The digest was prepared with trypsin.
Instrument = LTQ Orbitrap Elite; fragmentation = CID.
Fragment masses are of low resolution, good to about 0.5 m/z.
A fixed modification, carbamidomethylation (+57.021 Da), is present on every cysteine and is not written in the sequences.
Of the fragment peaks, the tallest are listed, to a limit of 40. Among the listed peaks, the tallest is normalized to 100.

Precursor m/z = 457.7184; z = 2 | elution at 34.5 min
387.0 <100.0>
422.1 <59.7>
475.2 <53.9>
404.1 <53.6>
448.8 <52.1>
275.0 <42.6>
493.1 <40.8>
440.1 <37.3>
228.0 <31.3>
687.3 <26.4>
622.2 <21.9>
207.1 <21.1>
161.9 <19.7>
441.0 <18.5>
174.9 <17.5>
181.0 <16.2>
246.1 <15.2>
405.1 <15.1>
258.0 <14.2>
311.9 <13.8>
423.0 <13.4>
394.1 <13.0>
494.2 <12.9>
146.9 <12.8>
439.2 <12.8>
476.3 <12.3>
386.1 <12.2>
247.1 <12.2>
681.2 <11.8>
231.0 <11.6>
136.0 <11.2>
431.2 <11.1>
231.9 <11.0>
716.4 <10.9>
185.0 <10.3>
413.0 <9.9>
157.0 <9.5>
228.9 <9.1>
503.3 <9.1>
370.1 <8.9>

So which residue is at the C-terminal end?
K = lysine.

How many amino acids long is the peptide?
The peptide has 7 residues.

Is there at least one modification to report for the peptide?
Negative.

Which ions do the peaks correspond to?
Imm-Y = 136.0 | y1 = 146.9 | y2 or b2-H2O = 275.0 | y3-H2O = 386.1 | y3-NH3 = 387.0 | y3 = 404.1 | y3 13C = 405.1 | b3-H2O = 422.1 | b3-H2O 13C = 423.0 | b3 = 440.1 | precursor-H2O²⁺ = 448.8 | y4 = 475.2 | y4 13C = 476.3 | b4-H2O = 493.1 | b4-H2O 13C = 494.2 | y5 or b5-H2O = 622.2

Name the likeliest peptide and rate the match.
EYFAEQK
Assignment confidence: 0.99

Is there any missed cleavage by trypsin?
No.

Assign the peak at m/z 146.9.
Peak at m/z 146.9, assigned y1: the last residue (K), charge 1+.